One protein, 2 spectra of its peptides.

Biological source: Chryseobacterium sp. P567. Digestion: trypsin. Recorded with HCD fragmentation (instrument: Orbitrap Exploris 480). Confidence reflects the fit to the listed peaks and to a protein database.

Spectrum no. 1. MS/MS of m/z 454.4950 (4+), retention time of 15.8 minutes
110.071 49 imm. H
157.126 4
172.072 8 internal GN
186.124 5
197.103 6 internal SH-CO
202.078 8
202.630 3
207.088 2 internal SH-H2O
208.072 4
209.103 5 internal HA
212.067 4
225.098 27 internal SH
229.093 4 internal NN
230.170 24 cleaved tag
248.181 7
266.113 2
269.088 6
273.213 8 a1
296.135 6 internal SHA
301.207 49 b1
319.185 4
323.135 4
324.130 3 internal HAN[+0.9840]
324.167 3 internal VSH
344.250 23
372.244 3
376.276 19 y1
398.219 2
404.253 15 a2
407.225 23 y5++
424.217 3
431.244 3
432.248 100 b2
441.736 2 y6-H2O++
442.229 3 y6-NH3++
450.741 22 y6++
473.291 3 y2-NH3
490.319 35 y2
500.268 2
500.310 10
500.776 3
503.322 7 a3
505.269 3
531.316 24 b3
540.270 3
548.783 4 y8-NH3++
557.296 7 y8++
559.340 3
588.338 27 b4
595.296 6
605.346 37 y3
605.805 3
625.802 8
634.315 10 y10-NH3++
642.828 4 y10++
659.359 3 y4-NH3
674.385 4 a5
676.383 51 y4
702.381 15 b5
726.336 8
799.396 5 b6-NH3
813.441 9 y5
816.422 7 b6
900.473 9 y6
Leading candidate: [+229.1629]-AMVGNNVSHAN[+0.9840]NK[+229.1629]
Posterior probability: 0.98

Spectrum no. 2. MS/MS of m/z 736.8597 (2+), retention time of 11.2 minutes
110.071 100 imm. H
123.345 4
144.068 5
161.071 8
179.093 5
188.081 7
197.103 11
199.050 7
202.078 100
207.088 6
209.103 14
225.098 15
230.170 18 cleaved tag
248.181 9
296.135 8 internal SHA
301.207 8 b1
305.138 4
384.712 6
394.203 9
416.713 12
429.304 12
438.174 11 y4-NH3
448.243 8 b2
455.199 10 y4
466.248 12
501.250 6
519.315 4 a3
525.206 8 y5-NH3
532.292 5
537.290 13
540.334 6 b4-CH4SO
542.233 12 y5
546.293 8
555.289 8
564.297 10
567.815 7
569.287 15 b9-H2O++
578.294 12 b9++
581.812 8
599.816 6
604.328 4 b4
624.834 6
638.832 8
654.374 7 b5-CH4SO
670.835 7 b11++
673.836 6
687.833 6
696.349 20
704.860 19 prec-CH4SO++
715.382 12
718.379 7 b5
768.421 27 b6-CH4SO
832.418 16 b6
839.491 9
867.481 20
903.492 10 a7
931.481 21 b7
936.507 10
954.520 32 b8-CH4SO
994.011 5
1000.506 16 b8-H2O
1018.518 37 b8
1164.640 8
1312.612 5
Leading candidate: [+229.1629]-AM[+15.9949]VGNNVSHANN
Posterior probability: 0.99

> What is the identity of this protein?
Large ribosomal subunit protein bL28 (rpmB, A0A1Z3W4J5, Chryseobacterium indologenes).

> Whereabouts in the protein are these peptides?
AMVGNNVSHANN (12-23), AMVGNNVSHANNK (12-24).

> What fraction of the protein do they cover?
In residues: 13 of 80, or 16%.